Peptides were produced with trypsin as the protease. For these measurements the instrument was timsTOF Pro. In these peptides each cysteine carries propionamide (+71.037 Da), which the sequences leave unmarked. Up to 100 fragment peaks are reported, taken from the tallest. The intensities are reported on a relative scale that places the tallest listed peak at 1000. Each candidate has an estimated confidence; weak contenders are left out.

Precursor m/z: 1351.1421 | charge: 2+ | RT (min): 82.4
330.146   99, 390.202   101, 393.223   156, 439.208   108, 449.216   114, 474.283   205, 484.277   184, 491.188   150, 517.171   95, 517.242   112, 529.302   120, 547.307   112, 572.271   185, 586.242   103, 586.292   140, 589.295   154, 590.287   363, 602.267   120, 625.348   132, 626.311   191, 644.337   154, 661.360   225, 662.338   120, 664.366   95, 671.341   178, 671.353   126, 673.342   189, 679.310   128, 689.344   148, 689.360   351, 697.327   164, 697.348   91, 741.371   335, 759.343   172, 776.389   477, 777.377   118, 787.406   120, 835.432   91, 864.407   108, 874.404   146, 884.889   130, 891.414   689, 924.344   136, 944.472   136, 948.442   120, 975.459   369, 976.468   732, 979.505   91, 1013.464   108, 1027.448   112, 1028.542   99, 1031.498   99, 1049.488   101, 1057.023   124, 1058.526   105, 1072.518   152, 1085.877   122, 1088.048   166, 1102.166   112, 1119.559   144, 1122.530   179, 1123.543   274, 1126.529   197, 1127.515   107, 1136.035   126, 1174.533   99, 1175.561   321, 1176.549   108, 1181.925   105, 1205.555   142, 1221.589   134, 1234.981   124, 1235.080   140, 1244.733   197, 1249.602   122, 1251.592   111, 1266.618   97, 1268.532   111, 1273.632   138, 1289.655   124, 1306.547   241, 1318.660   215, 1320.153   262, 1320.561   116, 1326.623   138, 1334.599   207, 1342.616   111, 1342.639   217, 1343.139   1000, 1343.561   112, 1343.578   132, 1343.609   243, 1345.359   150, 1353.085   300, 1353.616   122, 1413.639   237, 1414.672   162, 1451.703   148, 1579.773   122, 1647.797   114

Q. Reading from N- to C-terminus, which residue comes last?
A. K = lysine.

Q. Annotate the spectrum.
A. 330.15: b3-H2O, 529.30: y5-H2O, 547.31: y5, 572.27: b5-H2O, 590.29: b5, 644.34: y6-H2O, 661.36: a6, 662.34: y6, 671.34: b6-H2O, 689.36: b6, 759.34: y7-H2O, 776.39: b7, 777.38: y7, 891.41: b8, 948.44: b9, 975.46: y9, 1122.53: y10, 1175.56: b11, 1342.64: parent-NH3++, 1413.64: y12, 1451.70: b13, 1579.77: b14

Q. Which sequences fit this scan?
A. LM(ox)SELVSN(deam)GVQIYQFPTDDDTIAK (prob. 95%)

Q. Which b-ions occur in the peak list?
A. b5, b6, b7, b8, b9, b11, b13 and b14.

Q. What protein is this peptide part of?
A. Septin-10 (SEPTIN10, Q9P0V9), residues 225 to 248.